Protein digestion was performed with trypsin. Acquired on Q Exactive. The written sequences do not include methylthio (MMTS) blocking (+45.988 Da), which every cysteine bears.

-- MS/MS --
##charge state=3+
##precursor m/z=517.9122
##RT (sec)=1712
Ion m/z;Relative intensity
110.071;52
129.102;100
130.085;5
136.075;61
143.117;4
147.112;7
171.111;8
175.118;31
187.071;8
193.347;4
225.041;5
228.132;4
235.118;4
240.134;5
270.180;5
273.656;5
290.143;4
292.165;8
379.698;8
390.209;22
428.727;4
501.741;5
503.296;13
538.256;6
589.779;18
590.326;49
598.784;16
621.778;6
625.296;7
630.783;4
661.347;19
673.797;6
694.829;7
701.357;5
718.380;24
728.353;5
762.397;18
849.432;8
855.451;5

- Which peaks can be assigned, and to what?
  175.118 = y1, 390.209 = y3, 503.296 = y4, 590.326 = y5, 718.380 = y6, 855.451 = y7, 501.741 = y8++, 630.783 = y10++, 694.829 = y11++, 292.165 = b2, 701.357 = y6-NH3, 598.784 = y10-CH4SO++, 621.778 = y10-H2O++, 110.071 = imm H, 136.075 = imm Y

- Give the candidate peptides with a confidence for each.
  {"YKEEM[Oxidation]HQSLSQR": 0.99}

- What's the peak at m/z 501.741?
  What appears at m/z 501.741 is y8++, namely the last 8 residues (MHQSLSQR), charge 2+.

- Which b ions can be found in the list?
  b2.

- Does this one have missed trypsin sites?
  1, on the C-terminal side of K2.

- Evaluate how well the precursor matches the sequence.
  The deviation from the calculated m/z of 517.9122 is 0.0 ppm.